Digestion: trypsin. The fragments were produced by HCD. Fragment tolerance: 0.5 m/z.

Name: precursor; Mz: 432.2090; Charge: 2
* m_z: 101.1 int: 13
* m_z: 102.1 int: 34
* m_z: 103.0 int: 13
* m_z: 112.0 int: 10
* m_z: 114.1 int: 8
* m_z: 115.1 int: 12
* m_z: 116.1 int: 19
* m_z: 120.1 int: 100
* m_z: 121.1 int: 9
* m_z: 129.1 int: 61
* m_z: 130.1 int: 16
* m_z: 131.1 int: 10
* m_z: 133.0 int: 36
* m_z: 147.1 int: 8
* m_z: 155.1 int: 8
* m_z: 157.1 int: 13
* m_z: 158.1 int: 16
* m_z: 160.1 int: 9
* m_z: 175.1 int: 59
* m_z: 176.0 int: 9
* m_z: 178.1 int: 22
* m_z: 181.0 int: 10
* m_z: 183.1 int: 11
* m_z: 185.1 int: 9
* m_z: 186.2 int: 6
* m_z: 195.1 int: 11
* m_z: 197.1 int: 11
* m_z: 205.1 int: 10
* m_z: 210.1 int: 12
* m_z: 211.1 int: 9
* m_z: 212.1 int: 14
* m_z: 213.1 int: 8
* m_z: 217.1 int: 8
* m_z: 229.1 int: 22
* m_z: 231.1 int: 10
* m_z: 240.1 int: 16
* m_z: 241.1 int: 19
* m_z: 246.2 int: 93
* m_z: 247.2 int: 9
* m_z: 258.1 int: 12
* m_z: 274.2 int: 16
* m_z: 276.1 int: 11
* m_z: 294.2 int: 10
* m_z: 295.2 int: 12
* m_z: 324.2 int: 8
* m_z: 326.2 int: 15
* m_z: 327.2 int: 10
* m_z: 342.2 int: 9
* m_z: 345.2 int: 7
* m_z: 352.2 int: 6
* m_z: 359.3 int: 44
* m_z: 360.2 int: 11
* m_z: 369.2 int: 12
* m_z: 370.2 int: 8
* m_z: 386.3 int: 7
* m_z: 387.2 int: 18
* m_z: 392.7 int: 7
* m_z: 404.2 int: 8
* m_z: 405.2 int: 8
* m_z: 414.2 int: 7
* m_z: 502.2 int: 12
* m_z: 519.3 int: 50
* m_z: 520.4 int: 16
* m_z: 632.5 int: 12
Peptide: no peptide assigned
Observed mass: 862.403 Da